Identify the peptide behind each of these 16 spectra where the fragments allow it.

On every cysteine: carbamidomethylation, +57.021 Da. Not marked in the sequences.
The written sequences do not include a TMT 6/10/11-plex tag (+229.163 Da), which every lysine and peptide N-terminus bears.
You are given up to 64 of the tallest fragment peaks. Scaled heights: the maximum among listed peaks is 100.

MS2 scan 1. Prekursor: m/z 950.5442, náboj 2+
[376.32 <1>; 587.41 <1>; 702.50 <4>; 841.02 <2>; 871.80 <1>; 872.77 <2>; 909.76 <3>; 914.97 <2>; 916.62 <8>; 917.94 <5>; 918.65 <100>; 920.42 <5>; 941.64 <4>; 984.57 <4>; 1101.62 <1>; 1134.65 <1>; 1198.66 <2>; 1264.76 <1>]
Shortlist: {"KDVDNAYM[+15.9949]IK": "highly likely, 90%"}
Molecular formula: C76[13C]12H145N16[15N]3O24S
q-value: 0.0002
Species: Homo sapiens
Observed mass: 1899.074 Da
Residues the ladder does not order: K1-D2, V3-D4, N5-A6, M8-I9
Marked peaks:
376.32	y1
702.50	b2
916.62	b4
941.64	precursor-H2O^2
984.57	y6
1101.62	b6
1198.66	y8
1264.76	b7

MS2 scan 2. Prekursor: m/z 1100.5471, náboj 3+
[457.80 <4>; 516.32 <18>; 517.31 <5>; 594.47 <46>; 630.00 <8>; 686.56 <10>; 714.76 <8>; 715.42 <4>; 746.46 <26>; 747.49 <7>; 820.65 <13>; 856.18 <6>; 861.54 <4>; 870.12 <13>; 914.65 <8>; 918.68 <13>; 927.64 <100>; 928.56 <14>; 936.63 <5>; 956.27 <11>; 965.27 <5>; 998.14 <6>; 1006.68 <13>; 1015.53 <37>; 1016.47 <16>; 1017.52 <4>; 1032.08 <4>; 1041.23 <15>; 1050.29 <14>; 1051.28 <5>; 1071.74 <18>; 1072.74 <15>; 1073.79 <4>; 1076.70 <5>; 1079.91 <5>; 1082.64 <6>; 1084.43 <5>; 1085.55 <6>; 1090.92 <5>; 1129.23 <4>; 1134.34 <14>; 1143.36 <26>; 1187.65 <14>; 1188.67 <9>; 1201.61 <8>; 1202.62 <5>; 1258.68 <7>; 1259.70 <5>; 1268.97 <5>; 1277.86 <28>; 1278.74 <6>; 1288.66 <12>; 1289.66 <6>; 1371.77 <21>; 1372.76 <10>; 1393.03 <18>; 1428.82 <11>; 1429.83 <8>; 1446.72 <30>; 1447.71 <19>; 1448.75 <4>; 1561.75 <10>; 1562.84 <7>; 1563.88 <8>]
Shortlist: {"RTLNAEGTDALGPNVDGTSVSPGDTEPMIR": "almost certain, 99%"}
Molecular formula: C134[13C]4H228N39[15N]O51S
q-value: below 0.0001
Species: Homo sapiens
Observed mass: 3298.619 Da
Residues the ladder does not order: R1-E6, G7-D9, P13-N14, V20-S21, P22-D24, T25-E26, P27-R30
Marked peaks:
457.80	b6^2
516.32	y4
517.31	y4+i
594.47	b9^2
630.00	b10^2
686.56	b11^2 or a4
746.46	y6
747.49	y6+i
820.65	b14^2
870.12	b15^2
914.65	b6
918.68	b16-H2O^2
927.64	b16^2
936.63	y18^2
956.27	b17^2
965.27	y19^2
1006.68	b18^2
1015.53	y9
1016.47	y9+i
1041.23	b19-H2O^2
1050.29	b19^2
1085.55	y10-NH3
1134.34	b21-H2O^2
1143.36	b21^2
1187.65	b9
1188.67	b9+i
1201.61	y11
1202.62	y11+i
1258.68	b10
1259.70	b10+i
1277.86	b24^2
1288.66	y12
1289.66	y12+i
1371.77	b11
1372.76	b11+i
1393.03	b26^2
1428.82	b12
1429.83	b12+i
1446.72	y14
1447.71	y14+i
1561.75	y15
1562.84	y15+i

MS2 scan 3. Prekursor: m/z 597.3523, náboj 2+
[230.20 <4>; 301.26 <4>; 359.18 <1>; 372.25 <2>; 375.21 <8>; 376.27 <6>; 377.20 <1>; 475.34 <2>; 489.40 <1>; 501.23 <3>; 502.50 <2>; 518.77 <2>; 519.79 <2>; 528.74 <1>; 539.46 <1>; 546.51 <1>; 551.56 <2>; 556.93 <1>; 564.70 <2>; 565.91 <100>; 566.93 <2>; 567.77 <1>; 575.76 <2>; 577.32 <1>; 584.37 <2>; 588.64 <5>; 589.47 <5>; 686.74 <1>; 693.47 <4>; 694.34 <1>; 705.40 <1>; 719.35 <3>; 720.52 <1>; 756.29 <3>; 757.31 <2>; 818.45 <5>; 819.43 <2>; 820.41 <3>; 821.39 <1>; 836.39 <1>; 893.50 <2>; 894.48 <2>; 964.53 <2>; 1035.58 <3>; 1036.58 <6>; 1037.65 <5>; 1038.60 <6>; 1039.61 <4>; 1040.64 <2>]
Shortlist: {"AAESMVK": "highly likely, 90%"}
Molecular formula: C46[13C]8H94N10[15N]2O15S
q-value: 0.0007
Species: Homo sapiens
Observed mass: 1192.690 Da
Residues the ladder does not order: A2-E3, S4-M5
Marked peaks:
301.26	b1
376.27	y1
377.20	y1+i
501.23	b3
693.47	y4
694.34	y4+i
719.35	b5
720.52	b5+i
818.45	b6
819.43	b6+i
893.50	y6

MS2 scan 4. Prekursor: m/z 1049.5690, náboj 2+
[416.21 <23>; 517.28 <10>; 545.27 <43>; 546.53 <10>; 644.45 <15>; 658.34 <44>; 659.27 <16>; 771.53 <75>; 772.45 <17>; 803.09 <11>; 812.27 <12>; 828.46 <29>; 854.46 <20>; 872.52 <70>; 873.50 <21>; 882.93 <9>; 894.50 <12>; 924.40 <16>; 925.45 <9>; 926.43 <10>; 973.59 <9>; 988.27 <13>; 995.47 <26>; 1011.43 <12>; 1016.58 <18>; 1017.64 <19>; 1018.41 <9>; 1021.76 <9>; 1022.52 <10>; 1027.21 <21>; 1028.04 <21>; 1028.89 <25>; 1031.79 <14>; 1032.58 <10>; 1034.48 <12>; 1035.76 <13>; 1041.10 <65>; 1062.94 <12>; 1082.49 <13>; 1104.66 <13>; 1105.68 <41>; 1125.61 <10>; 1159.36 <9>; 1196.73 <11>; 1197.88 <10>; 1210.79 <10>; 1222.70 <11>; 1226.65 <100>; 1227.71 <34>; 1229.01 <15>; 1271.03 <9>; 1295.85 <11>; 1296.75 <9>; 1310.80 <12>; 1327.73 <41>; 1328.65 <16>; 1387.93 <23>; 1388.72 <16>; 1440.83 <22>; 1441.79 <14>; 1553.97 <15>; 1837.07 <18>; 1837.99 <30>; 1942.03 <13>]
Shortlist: {"GEEILTPLNVQQAVDSR": "almost certain, 99%"}
Molecular formula: C87[13C]4H153N24[15N]O31
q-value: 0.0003
Species: Homo sapiens
Observed mass: 2097.123 Da
Residues the ladder does not order: G1-E2, P7-L8, Q11-D15, S16-R17
Marked peaks:
416.21	b2
517.28	a3
545.27	b3
658.34	b4
659.27	b4+i
771.53	b5
772.45	b5+i
854.46	b6-H2O
872.52	b6
873.50	b6+i
1016.58	y9
1196.73	b9
1197.88	b9+i
1226.65	y11
1227.71	y11+i
1295.85	b10
1296.75	b10+i
1327.73	y12
1328.65	y12+i
1440.83	y13
1441.79	y13+i
1553.97	y14
1837.07	b15

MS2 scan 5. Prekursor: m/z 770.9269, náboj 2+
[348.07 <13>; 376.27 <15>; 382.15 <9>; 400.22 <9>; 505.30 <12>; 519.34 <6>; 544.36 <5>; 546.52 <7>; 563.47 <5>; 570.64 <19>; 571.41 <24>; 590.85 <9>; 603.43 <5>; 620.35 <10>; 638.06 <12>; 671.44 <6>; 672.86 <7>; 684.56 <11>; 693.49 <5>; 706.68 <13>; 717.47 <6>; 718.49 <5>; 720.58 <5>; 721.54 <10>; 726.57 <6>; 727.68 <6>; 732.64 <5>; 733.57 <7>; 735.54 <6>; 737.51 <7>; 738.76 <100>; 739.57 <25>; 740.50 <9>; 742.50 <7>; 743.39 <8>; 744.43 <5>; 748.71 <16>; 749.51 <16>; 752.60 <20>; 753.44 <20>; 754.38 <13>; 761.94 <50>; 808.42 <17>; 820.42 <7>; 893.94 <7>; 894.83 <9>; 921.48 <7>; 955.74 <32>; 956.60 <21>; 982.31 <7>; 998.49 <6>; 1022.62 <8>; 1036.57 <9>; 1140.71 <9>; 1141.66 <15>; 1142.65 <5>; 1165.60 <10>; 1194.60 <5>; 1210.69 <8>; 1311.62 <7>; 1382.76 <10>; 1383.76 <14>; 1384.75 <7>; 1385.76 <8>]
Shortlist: {"TSTTLSSEEK": "almost certain, 99%"}
Molecular formula: C59[13C]8H115N13[15N]2O25
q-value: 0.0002
Species: Homo sapiens
Observed mass: 1539.839 Da
Residues the ladder does not order: S2-T3, S7-E8
Marked peaks:
376.27	y1
400.22	b2-H2O
505.30	y2
519.34	b3
620.35	b4
721.54	y4
733.57	b5
761.94	precursor-H2O^2
808.42	y5
820.42	b6
921.48	y6
1022.62	y7
1036.57	b8
1165.60	b9
1210.69	y9

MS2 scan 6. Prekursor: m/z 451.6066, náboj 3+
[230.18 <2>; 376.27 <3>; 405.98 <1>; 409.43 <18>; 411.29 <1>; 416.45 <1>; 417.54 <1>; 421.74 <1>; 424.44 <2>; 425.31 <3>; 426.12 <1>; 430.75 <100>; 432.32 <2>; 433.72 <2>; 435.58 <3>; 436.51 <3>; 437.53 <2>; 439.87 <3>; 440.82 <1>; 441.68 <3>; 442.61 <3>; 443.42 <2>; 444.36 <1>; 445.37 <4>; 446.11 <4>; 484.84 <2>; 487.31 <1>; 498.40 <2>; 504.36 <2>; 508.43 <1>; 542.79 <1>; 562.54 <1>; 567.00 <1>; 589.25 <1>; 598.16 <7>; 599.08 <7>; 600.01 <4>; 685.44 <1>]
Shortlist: {"RTGASFQK": "highly likely, 90%"}
Molecular formula: C54[13C]8H103N15[15N]2O16
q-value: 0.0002
Species: Homo sapiens
Observed mass: 1351.798 Da
Residues the ladder does not order: R1-T2, G3-F6
Marked peaks:
376.27	y1
433.72	y6^2
504.36	y2

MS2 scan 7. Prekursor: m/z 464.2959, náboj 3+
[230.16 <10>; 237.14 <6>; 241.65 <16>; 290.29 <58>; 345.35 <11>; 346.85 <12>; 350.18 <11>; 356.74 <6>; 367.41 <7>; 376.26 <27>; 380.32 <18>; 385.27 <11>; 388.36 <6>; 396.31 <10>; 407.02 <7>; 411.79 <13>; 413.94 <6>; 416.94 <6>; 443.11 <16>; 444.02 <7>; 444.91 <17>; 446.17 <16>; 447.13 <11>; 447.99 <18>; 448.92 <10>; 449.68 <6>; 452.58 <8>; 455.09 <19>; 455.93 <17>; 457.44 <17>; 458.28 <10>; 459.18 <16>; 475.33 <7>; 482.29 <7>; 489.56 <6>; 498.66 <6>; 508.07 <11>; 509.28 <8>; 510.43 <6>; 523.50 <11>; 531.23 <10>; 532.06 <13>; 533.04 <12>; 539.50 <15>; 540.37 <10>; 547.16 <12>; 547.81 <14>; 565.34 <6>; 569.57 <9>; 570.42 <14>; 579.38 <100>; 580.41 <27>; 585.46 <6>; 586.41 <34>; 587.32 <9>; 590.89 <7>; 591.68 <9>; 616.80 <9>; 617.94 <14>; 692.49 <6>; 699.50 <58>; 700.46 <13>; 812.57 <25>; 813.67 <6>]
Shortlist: {"GLSVIIPHVAR": "almost certain, 99%"}
Molecular formula: C61[13C]4H112N17[15N]O15
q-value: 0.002
Species: Homo sapiens
Observed mass: 1389.866 Da
Residues the ladder does not order: G1-V4, V9-R11
Marked peaks:
290.29	y5^2
345.35	y3
346.85	y6^2
350.18	b5^2
407.02	b6^2
482.29	y4
579.38	y5
580.41	y5+i
586.41	b4
587.32	b4+i
692.49	y6
699.50	b5
700.46	b5+i
812.57	b6
813.67	b6+i

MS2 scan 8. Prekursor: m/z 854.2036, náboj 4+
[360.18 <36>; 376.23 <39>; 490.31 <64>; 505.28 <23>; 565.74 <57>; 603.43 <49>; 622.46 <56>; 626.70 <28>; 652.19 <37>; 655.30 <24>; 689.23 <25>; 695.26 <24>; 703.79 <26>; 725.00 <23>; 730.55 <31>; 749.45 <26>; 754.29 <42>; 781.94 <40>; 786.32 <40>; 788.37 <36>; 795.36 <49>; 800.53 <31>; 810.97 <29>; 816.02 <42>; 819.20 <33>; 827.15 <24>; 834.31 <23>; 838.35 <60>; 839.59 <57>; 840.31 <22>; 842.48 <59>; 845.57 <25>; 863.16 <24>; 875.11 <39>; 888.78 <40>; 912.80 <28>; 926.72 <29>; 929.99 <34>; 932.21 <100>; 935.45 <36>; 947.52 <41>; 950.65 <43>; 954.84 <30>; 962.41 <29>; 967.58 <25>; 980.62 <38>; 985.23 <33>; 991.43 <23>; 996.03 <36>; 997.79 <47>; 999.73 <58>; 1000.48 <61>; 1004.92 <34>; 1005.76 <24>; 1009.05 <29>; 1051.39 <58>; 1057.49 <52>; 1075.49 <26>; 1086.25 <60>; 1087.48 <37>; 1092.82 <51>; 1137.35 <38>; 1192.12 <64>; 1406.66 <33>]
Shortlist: {"LLGLPEDYLYGQTTTYLTYNDFINK": "highly likely, 90%"}
Molecular formula: C154[13C]8H243N31[15N]2O47
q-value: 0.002
Species: Homo sapiens
Observed mass: 3412.785 Da
Residues the ladder does not order: L1-D7, Y8-Y10, G11-T14, T15-F22
Marked peaks:
376.23	y1
490.31	y2
603.43	y3
810.97	y11^2
962.41	y6-NH3
967.58	b7
1004.92	y15^2
1086.25	y16^2 or b17^2
1406.66	b10 or b22^2

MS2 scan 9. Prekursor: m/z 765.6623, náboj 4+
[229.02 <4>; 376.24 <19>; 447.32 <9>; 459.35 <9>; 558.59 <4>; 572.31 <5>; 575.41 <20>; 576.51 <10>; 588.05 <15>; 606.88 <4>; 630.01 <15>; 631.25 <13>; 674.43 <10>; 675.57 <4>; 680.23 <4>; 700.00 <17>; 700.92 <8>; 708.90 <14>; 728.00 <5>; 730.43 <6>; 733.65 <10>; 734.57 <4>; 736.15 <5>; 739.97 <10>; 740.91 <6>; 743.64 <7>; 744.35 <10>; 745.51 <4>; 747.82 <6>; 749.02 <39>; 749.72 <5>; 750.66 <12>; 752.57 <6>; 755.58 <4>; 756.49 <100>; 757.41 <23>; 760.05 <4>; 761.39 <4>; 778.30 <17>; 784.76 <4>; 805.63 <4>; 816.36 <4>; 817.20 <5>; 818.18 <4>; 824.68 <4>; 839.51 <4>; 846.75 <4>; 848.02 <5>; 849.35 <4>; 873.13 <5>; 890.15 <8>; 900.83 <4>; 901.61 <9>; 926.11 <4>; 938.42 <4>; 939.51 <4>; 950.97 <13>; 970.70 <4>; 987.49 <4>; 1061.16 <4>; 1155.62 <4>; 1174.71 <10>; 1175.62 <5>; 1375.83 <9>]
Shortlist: {"TQPSSGVDSAVGTLPATSPQSTSVQAK": "highly likely, 90%"}
Molecular formula: C124[13C]8H221N33[15N]2O47
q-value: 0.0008
Species: Homo sapiens
Observed mass: 3058.620 Da
Residues the ladder does not order: T1-Q2, P3-S5, G6-A10, L14-S18, P19-S23
Marked peaks:
376.24	y1
447.32	y2
459.35	b2
575.41	y3
576.51	y3+i
588.05	y9^2
630.01	b11^2
674.43	y4
675.57	y4+i
700.00	b13-H2O^2
708.90	b13^2
730.43	b5
756.49	b14-H2O^2
873.13	y15^2
901.61	y16^2
950.97	y17^2
1174.71	y9
1175.62	y9+i

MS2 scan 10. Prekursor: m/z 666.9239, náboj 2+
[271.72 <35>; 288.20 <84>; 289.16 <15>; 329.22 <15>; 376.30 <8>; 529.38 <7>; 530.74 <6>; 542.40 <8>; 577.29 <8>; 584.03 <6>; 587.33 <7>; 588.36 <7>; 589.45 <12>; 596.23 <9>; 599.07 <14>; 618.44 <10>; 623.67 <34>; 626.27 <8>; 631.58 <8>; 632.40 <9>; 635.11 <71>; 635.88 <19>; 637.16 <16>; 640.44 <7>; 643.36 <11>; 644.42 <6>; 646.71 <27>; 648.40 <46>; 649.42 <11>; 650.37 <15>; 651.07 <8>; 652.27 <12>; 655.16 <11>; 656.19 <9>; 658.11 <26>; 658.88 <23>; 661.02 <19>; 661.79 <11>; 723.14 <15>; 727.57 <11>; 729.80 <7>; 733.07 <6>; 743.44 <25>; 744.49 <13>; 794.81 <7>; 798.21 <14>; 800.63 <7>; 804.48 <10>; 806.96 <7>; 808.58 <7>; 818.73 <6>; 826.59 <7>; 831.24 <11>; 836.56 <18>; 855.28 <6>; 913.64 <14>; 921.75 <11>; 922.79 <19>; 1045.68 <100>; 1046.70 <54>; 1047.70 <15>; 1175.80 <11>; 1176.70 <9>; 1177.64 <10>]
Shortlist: {"KFPVDLR": "more likely than not, 75%"}
Observed mass: 1331.833 Da
Marked peaks:
288.20	y2
587.33	b1
658.11	precursor-H2O^2
913.64	b4-NH3
1045.68	b5
1046.70	b5+i

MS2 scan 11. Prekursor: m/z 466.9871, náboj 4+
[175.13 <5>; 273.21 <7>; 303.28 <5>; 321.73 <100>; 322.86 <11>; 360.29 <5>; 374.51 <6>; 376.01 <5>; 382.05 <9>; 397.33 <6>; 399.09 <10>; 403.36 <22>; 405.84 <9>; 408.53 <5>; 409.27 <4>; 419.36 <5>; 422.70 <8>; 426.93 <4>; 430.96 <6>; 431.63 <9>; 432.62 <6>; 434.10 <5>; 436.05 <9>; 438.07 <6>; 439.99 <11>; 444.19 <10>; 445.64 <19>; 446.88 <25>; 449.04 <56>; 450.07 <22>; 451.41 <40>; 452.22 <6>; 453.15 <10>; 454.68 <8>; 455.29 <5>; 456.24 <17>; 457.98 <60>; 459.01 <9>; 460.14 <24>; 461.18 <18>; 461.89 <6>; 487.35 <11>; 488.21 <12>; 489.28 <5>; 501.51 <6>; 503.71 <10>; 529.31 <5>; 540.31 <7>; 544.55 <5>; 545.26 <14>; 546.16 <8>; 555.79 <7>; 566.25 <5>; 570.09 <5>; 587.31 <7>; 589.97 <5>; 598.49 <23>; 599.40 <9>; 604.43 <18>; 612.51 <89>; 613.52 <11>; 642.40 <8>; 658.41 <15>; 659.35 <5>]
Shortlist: {"GGGWAPHHGHPGGQAGR": "almost certain, 99%"}
Molecular formula: C78[13C]4H118N29[15N]O21
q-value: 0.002
Species: Homo sapiens
Observed mass: 1863.919 Da
Residues the ladder does not order: G1-W4, H8-H10, G13-Q14, A15-G16
Marked peaks:
175.13	y1
303.28	y3
321.73	y7^2
403.36	y12^3
446.88	b7^2
487.35	y10^2
488.21	y5
489.28	y5+i
545.26	y6
555.79	y11^2
587.31	b4
604.43	y12^2
612.51	b10^2
642.40	y7
658.41	b5
659.35	b5+i

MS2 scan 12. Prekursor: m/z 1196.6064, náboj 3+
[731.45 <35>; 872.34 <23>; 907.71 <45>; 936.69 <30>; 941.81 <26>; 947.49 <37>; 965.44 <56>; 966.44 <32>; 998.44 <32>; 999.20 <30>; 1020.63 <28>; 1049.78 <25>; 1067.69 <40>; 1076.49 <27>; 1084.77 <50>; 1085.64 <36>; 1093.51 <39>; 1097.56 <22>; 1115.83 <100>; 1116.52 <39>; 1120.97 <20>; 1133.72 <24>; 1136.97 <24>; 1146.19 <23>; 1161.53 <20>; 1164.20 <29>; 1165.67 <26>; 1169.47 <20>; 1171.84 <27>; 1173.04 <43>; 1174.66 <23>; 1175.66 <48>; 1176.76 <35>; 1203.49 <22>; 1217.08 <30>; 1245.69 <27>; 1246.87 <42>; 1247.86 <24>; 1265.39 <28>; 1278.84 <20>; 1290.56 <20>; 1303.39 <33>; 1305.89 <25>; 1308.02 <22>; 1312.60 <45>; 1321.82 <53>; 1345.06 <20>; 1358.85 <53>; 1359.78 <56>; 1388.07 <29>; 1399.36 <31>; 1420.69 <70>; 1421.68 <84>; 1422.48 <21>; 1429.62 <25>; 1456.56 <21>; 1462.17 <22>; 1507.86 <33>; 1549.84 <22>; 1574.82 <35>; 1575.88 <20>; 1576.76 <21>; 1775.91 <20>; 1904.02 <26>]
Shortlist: {"SLEQYDQVLDGAHGASLTDLANLSEGVSLAER": "highly likely, 90%"}
Molecular formula: C150[13C]4H248N41[15N]O56
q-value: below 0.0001
Species: Homo sapiens
Observed mass: 3586.797 Da
Residues the ladder does not order: S1-D6, V8-D10, G11-A12, H13-A15, S16-L17, T18-D19, N22-L23, S24-E25, G26-R32
Marked peaks:
731.45	y7
907.71	b15^2
947.49	y9
965.44	b6
966.44	b6+i
1020.63	y20^2
1076.49	b7-NH3
1084.77	y22^2
1093.51	b7
1115.83	b19^2
1174.66	y11
1245.69	y12
1358.85	y13
1359.78	y13+i
1420.69	b10
1429.62	b25^2
1574.82	y15
1575.88	y15+i

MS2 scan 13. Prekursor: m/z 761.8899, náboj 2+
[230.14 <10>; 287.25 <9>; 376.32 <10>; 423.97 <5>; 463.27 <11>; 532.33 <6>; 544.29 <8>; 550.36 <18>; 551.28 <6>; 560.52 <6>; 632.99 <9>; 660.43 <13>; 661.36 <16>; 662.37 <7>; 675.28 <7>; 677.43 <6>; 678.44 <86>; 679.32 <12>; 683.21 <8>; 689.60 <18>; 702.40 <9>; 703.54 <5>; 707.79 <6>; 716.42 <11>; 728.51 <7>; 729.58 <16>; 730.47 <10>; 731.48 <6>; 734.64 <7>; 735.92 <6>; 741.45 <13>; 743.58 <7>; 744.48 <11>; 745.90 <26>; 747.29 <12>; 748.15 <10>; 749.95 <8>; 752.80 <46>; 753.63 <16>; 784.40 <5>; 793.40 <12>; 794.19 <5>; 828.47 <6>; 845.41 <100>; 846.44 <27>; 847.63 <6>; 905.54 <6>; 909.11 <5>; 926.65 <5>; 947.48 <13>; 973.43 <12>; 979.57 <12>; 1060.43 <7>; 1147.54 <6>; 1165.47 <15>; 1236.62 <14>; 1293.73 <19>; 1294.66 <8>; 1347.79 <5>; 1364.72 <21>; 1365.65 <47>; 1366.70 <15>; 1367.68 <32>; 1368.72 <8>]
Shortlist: {"GPCWDQSSK": "almost certain, 99%"}
Molecular formula: C60[13C]8H105N15[15N]2O20S
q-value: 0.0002
Species: Homo sapiens
Observed mass: 1521.765 Da
Residues the ladder does not order: P2-C3
Marked peaks:
287.25	b1
376.32	y1
463.27	y2
532.33	y3-H2O
544.29	b3
550.36	y3
551.28	y3+i
660.43	y4-H2O
661.36	y4-NH3
662.37	y4-NH3+i
678.44	y4
679.32	y4+i
702.40	a4
752.80	precursor-H2O^2
793.40	y5
845.41	b5
846.44	b5+i
973.43	b6
979.57	y6
1060.43	b7
1147.54	b8
1236.62	y8

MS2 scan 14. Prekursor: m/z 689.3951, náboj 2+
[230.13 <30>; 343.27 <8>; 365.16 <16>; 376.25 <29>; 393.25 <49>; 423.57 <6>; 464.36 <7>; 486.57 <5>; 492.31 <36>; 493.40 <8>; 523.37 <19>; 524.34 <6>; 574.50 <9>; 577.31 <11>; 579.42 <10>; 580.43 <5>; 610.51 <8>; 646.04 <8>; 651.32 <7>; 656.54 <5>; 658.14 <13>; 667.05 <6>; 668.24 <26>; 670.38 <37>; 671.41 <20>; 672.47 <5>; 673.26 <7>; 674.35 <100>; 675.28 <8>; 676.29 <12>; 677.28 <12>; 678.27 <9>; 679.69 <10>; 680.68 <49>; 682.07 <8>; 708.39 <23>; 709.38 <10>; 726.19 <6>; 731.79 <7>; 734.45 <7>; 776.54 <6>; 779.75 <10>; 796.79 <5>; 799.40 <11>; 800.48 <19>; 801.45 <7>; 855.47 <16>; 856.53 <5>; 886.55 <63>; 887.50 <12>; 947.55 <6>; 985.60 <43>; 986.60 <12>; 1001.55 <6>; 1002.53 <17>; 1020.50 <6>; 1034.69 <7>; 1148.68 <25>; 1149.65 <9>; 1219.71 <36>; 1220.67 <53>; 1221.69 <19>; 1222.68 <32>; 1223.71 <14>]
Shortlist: {"YVSEFFK": "almost certain, 99%"}
Molecular formula: C62[13C]8H102N10[15N]2O16
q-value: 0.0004
Species: Homo sapiens
Observed mass: 1376.776 Da
Residues the ladder does not order: none
Marked peaks:
365.16	a1
376.25	y1
393.25	b1
464.36	a2
492.31	b2
523.37	y2
524.34	y2+i
579.42	b3
670.38	y3
671.41	y3+i
680.68	precursor-H2O^2
708.39	b4
709.38	b4+i
799.40	y4
855.47	b5
856.53	b5+i
886.55	y5
887.50	y5+i
985.60	y6
986.60	y6+i
1002.53	b6

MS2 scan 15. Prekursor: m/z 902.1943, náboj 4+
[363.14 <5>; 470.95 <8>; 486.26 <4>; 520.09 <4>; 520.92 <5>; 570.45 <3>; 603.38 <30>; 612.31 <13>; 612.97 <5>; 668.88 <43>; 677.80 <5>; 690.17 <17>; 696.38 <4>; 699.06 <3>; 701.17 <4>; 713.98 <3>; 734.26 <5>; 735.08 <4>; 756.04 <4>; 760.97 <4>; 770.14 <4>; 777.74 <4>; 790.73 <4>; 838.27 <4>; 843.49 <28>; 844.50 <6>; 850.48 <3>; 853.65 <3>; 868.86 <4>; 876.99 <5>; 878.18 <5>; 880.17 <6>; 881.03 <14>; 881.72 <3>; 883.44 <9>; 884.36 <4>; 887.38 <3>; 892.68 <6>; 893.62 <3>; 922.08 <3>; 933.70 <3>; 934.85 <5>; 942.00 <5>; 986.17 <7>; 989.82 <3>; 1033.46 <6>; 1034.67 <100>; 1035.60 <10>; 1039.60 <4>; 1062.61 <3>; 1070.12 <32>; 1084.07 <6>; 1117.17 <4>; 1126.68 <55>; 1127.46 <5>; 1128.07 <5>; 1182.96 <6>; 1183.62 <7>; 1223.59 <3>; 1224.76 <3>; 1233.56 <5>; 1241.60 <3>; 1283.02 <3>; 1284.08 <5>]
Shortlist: {"QAGPPYPVTTIIAPPGHTGVACSCHQCLSGSR": "highly likely, 90%"}
Molecular formula: C151[13C]4H246N45[15N]O47S3
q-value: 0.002
Species: Homo sapiens
Observed mass: 3604.748 Da
Residues the ladder does not order: Q1-G3, P4-Y6, P7-V8, P15-A21, C22-R32
Marked peaks:
486.26	b3
690.17	y19^3
843.49	b6
844.50	b6+i
883.44	y25-H2O^3
986.17	y18^2
1034.67	y19^2
1039.60	b8
1070.12	y20^2
1126.68	y21^2
1128.07	b21^2
1233.56	y23^2
1241.60	b10
1284.08	y24^2

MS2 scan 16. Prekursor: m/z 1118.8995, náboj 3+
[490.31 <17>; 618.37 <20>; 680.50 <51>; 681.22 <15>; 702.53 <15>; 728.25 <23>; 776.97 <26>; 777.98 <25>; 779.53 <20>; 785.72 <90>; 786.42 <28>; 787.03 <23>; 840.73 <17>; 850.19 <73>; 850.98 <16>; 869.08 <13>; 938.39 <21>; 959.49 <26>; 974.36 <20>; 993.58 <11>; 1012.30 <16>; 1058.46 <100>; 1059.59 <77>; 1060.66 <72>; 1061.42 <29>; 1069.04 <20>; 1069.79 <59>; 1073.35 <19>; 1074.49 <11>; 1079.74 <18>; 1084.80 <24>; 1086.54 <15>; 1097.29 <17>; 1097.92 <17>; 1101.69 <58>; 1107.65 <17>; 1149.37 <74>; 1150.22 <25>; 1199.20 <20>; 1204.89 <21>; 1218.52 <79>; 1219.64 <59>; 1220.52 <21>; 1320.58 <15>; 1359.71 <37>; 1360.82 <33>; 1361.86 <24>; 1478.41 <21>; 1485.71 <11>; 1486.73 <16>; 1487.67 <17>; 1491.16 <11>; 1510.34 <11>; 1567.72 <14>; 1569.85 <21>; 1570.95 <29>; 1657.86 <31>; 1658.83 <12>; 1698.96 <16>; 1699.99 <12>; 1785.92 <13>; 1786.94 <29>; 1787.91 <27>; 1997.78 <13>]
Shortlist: {"DAVNQMAVCPGNAVEPLPSNSENLQNK": "highly likely, 90%"}
Molecular formula: C135[13C]8H234N38[15N]2O48S2
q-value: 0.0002
Species: Homo sapiens
Observed mass: 3353.677 Da
Residues the ladder does not order: D1-A7, P10-N12, P16-L17, P18-S21, E22-L24, N26-K27
Marked peaks:
490.31	y2
618.37	y3
680.50	y10^2
779.53	b13^2
785.72	y12^2
850.19	y13^2
959.49	b7
974.36	y6
1058.46	b8
1059.59	b8+i
1069.04	y18^2
1149.37	y19^2
1218.52	b9
1219.64	b9+i
1359.71	y10
1360.82	y10+i
1486.73	b12
1487.67	b12+i
1569.85	y12
1698.96	y13
1699.99	y13+i
1785.92	b15

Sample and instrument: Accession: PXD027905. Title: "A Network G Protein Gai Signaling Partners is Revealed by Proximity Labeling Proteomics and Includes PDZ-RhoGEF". Sample origin: Homo sapiens. Enzymatic digestion was performed using trypsin. Mass spectrometer: Orbitrap Fusion. Fragmentation method: CID. Fragment tolerance: 0.5 m/z.